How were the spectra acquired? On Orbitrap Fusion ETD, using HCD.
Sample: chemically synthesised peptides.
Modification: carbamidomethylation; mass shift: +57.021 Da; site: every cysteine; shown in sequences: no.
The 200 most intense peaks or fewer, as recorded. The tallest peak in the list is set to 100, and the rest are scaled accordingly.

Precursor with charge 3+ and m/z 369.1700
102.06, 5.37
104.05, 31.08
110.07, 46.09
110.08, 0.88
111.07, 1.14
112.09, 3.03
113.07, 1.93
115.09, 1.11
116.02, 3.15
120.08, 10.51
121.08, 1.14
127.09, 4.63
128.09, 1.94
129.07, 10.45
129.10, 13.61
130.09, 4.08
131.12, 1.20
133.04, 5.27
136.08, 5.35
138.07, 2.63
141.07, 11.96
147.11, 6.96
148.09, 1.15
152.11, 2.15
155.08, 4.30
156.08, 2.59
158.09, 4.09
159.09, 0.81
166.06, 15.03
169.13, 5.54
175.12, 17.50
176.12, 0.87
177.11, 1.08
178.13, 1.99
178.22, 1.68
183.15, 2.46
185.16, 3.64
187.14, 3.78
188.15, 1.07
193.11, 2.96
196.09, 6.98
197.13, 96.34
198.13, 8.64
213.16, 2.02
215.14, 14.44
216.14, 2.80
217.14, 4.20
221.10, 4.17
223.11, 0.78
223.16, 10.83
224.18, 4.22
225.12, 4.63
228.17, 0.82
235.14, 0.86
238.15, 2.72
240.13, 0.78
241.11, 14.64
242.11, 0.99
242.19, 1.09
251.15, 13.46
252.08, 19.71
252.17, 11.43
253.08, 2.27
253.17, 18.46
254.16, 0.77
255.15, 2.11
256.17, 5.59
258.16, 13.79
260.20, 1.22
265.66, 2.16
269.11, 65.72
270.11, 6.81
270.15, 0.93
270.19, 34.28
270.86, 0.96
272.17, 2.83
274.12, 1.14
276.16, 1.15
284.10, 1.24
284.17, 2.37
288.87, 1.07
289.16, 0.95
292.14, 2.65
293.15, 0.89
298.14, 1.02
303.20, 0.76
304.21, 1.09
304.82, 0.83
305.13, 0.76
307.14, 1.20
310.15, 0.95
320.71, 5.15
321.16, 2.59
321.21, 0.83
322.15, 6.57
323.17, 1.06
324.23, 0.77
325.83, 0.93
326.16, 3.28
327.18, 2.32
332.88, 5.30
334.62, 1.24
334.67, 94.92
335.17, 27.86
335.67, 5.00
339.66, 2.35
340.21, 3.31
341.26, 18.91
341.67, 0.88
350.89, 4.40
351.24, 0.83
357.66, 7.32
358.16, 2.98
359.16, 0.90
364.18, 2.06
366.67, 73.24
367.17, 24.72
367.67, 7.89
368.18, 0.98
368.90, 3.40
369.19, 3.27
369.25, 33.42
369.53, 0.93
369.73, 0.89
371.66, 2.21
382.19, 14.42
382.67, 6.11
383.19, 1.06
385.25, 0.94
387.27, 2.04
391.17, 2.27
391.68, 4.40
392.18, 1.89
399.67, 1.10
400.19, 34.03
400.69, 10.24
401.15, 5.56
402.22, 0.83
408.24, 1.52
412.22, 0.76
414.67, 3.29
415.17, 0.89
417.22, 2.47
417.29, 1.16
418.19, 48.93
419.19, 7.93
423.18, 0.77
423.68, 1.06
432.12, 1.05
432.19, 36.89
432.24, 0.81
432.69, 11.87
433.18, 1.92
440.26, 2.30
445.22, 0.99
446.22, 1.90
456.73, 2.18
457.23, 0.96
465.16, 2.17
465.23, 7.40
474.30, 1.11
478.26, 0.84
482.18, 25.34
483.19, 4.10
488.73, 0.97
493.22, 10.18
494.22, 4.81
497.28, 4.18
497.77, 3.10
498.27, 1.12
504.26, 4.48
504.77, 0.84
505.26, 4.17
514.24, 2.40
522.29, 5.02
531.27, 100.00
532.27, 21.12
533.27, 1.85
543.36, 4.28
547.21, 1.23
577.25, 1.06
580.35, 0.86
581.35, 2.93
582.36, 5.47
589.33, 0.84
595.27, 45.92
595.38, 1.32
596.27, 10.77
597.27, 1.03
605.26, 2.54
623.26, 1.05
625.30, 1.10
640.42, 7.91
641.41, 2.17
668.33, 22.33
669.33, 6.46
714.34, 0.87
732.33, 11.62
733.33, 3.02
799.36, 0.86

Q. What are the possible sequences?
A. {"ELMHLCM[+15.9949]R": "99%"}

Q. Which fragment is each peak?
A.
102.06: a1
104.05: imm(M)
110.07: imm(H)
111.07: imm(H) iso1
112.09: imm(R-NH3)
133.04: imm(C(cam))
158.09: y1-NH3
175.12: y1
176.12: y1 iso1
215.14: a2
216.14: a2 iso1
225.12: b2-H2O
258.16: y2-CH4SO
298.14: y4++
305.13: y2-NH3
322.15: y2
326.16: y7+++
334.67: y5-CH4SO++
335.17: y5-CH4SO++ iso1
335.67: y5-CH4SO++ iso2
366.67: y5++
367.17: y5++ iso1
367.67: y5++ iso2
368.18: y5++ iso3
382.19: internal LMH
383.19: internal LMH iso1
400.19: y6-CH4SO++
400.69: y6-CH4SO++ iso1
418.19: y3-CH4SO
419.19: y3-CH4SO iso1
423.68: y6-NH3++
432.19: y6++
432.69: y6++ iso1
456.73: y7-CH4SO++
457.23: y7-CH4SO++ iso1
465.16: y3-NH3
482.18: y3
483.19: y3 iso1
488.73: y7++
493.22: b4-H2O
531.27: y4-CH4SO
532.27: y4-CH4SO iso1
533.27: y4-CH4SO iso2
595.27: y4
596.27: y4 iso1
597.27: y4 iso2
668.33: y5-CH4SO
669.33: y5-CH4SO iso1
732.33: y5
733.33: y5 iso1